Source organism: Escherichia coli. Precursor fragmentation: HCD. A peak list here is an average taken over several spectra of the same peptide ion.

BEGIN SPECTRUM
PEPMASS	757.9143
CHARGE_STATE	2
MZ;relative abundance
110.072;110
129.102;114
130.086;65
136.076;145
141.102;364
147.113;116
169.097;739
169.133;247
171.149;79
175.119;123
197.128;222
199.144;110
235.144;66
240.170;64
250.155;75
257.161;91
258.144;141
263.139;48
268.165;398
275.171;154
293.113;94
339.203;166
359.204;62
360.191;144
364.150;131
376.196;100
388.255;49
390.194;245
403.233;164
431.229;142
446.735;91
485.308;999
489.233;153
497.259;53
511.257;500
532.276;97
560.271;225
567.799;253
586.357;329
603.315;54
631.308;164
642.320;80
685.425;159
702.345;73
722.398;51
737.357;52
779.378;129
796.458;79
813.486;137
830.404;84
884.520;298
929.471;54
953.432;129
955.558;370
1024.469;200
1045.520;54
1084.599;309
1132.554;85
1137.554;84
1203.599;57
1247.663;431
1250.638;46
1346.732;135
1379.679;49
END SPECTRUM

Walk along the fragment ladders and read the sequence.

The neutral mass calculated from the precursor m/z 757.9143 and charge 2+ is 1513.814 Da.

Reading the y ions from the C-terminus, with water plus a proton (19.018) as the start:
y1 147.113: +128.095 = K
y2 275.171: +128.058 = Q
y3 388.255: +113.084 = L/I
y4 485.308: +97.053 = P
y5 586.357: +101.049 = T
y6 685.425: +99.068 = V
y7 813.486: +128.061 = Q
y8 884.520: +71.034 = A
y9 955.558: +71.038 = A
y10 1084.599: +129.041 = E
y11 1247.663: +163.064 = Y
y12 1346.732: +99.069 = V
From the final y ion to the whole peptide (MH+): 168.09 = possibly A + P

Reading from the N-terminal end, the b series starts at a proton (1.007):
b2 169.097: +168.090 = possibly A + P
b3 268.165: +99.068 = V
b4 431.229: +163.064 = Y
b5 560.271: +129.042 = E
b6 631.308: +71.037 = A
b7 702.345: +71.037 = A
b8 830.404: +128.059 = Q
b9 929.471: +99.067 = V

Partial sequence: (168.090 Da)VYEAAQVTPLQK. Mass does not tell L from I, so L stands for either.

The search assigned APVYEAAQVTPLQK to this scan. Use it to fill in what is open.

- AP: calculated 168.090, observed 168.090
Calculated mass 1513.814 Da; observed 1513.814 Da.

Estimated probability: 99%
Annotation: 129.102 is y1-H2O, 130.086 is y1-NH3, 136.076 is immonium Y, 141.102 is a2, 147.113 is y1, 169.097 is b2, 169.133 is internal PV-CO, 197.128 is internal PV, 235.144 is internal VY-CO, 240.170 is a3, 250.155 is b3-H2O, 257.161 is y2-H2O, 258.144 is y2-NH3, 263.139 is internal VY, 268.165 is b3, 275.171 is y2, 293.113 is internal YE, 339.203 is internal PLQ, 360.191 is internal PVY, 364.150 is internal YEA, 388.255 is y3, 403.233 is a4, 431.229 is b4, 485.308 is y4, 489.233 is internal PVYE, 532.276 is a5, 560.271 is b5, 586.357 is y5, 603.315 is a6, 631.308 is b6, 685.425 is y6, 702.345 is b7, 722.398 is y13(2+), 796.458 is y7-NH3, 813.486 is y7, 830.404 is b8, 884.520 is y8, 929.471 is b9, 955.558 is y9, 1084.599 is y10, 1247.663 is y11, 1346.732 is y12